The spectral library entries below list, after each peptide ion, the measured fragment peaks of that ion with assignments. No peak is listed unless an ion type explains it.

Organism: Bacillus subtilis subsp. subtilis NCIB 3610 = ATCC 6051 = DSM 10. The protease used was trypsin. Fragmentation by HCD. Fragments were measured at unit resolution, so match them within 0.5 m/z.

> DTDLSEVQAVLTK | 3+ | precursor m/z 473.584
217.13 40 b2
248.17 52 y2
321.29 16 y6-H2O(2+)
330.30 19 y6(2+)
332.17 50 b3
361.21 53 y3
427.12 16 b4-H2O
445.15 37 b4
460.29 33 y4
467.89 16 precursor-H2O(3+)
514.16 18 b5-H2O
530.17 26 b10(2+)
531.28 100 y5
659.32 73 y6
660.29 30 y6 iso1
758.29 18 y7
760.20 13 b7
Estimated probability: 0.99